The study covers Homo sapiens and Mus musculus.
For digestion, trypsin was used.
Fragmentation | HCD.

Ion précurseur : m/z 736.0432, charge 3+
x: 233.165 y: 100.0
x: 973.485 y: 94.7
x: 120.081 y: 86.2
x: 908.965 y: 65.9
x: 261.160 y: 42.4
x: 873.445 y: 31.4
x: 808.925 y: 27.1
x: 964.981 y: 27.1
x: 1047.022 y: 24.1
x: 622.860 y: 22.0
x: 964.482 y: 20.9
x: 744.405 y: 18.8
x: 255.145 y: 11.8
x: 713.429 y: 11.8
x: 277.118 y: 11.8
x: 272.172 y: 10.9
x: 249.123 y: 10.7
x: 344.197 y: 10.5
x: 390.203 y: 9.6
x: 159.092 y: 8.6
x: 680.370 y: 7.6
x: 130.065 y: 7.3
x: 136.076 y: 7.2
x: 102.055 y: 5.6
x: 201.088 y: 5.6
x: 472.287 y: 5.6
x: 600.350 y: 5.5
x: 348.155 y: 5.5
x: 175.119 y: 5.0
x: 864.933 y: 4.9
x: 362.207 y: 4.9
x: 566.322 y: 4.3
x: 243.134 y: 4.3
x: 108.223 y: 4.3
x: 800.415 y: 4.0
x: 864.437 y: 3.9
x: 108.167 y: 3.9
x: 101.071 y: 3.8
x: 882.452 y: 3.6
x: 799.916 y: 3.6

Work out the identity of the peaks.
[(175.12, "y1 +R"), (272.17, "y2 +P"), (472.29, "y4 +SL"), (600.35, "y5 +Q"), (713.43, "y6 +I"), (566.32, "y9++ +FRD"), (622.86, "y10++ +L"), (680.37, "y11++ +D"), (744.41, "y12++ +Q"), (808.93, "y13++ +E"), (873.45, "y14++ +E"), (908.97, "y15++ +A"), (973.49, "y16++ +E"), (1047.02, "y17++ +F"), (261.16, "b2 +LF"), (390.20, "b3 +E"), (255.15, "y2-NH3"), (799.92, "y13-H2O++"), (800.42, "y13-NH3++"), (864.44, "y14-H2O++"), (864.93, "y14-NH3++"), (964.48, "y16-H2O++"), (964.98, "y16-NH3++"), (233.17, "a2"), (362.21, "a3"), (201.09, "int. EA"), (249.12, "int. FE-CO"), (277.12, "int. FE"), (348.16, "int. FEA"), (101.07, "Q immonium"), (102.06, "E immonium"), (120.08, "F immonium")]

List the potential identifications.
1. LFEAEEQDLFRDIQSLPR: almost certain

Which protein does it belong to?
EH domain-containing protein 3 (EHD3, Q9NZN3, Homo sapiens), residues 270 to 287; number of other genes with the same peptide: 1.

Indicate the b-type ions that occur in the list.
b2 and b3.

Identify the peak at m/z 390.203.
The peak at m/z 390.203 comes from b3, that is, the first 3 residues (LFE), charge 1+.